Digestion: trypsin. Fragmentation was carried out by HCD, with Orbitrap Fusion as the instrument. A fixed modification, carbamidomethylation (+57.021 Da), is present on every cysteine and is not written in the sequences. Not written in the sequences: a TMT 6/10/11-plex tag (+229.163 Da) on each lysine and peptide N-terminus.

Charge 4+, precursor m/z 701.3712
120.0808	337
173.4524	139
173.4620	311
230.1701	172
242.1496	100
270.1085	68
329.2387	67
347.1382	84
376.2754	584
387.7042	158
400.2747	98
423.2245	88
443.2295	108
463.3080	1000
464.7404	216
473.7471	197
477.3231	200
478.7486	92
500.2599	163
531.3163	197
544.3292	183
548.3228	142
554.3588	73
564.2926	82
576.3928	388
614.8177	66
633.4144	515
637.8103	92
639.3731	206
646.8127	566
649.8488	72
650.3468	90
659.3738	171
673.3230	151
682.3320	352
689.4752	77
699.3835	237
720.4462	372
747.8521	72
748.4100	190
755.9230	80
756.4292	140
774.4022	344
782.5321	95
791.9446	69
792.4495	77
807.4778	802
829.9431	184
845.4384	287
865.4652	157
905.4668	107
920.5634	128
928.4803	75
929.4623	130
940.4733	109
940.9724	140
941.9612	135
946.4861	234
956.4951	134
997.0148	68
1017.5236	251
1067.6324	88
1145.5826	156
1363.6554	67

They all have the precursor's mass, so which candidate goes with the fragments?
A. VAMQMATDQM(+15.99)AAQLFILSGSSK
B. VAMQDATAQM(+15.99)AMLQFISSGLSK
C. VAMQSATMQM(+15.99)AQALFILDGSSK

Chosen: B (VAMQDATAQM(+15.99)AMLQFISSGLSK). Ion matches (b and y): 9 for A, 19 for B and 7 for C.

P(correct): 99%
Labelled peaks: {"376.2754": "y1", "463.3080": "y2", "576.3928": "y3", "633.4144": "y4", "720.4462": "y5", "807.4778": "y6", "920.5634": "y7", "1067.6324": "y8", "755.9230": "y12^2", "329.2387": "b1", "400.2747": "b2", "531.3163": "b3", "659.3738": "b4", "774.4022": "b5", "845.4384": "b6", "946.4861": "b7", "1017.5236": "b8", "1145.5826": "b9", "1363.6554": "b11", "928.4803": "b7-18", "929.4623": "b7-17", "242.1496": "int(LQ)", "347.1382": "int(AQM(+15.99))", "120.0808": "immonium F", "230.1701": "tag ion", "756.4292": "y12^2+i"}